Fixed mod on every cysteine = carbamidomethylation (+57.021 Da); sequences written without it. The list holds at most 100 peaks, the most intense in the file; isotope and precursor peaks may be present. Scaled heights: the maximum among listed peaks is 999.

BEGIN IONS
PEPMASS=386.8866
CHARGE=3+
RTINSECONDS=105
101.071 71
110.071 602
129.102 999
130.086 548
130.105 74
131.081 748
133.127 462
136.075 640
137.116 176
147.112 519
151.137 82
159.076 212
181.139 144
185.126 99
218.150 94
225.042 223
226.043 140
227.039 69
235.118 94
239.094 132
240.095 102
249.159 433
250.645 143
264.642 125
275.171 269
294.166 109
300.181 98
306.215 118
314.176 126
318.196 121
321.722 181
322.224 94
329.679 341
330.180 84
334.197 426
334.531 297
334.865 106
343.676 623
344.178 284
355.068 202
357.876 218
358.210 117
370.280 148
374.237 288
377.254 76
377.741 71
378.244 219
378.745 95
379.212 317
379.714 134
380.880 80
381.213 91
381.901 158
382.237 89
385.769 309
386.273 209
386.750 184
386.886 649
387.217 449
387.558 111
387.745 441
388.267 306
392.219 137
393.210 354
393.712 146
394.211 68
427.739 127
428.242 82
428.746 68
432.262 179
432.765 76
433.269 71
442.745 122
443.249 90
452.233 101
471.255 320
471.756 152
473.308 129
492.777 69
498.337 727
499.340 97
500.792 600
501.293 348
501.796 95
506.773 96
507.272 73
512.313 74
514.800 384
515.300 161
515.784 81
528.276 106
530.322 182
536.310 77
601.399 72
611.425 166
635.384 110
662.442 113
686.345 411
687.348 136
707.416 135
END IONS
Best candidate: SAHRPHVVGAK (near certain, 99%)
Elemental formula: C50H83N19O13; Precursor mass error: -3.3 ppm; Protein match: DNA topoisomerase 2-binding protein 1 (TOPBP1, Q92547); Location: 415-425; Taxon: Homo sapiens; Observed mass: 1157.638 Da; Stretches of unproven order: P5-H6
Annotation:
y1 147.112
y2 218.150
y3 275.171
y4 374.237
y5 473.308
y7 707.416
y8++ 432.262
y9++ 500.792
y9+++ 334.197
y10++ 536.310
y10+++ 357.876
b2 159.076
b4 452.233
b6 686.345
b6++ 343.676
b7++ 393.210
b8++ 442.745
b9++ 471.255
b10++ 506.773
y1-H2O 129.102
y1-NH3 130.086
a2 131.081
precursor-H2O+++ 380.880
precursor-NH3+++ 381.213
precursor+++ 386.886
int. HRPH 528.276
H immonium 110.071
y1-H2O M+1 130.105
y9+++ M+1 334.531
y9+++ M+2 334.865
b6++ M+1 344.178
y10+++ M+1 358.210
precursor+++ M+1 387.217
b7++ M+1 393.712
b7++ M+2 394.211
y8++ M+1 432.765
y8++ M+2 433.269
b8++ M+1 443.249
b9++ M+1 471.756
y9++ M+1 501.293
y9++ M+2 501.796
b10++ M+1 507.272
b6 M+1 687.348

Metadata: The sample is from Homo sapiens. Sample conditions: extract: whole proteome; method: triplex SILAC (light/medium/heavy), basic reversed-phase fractionation, Q Exactive; silac mix: light lenalidomide 1 uM, medium lenalidomide 10 uM, heavy DMSO; fraction: 15. The digest was prepared with trypsin. Fragmentation used: HCD.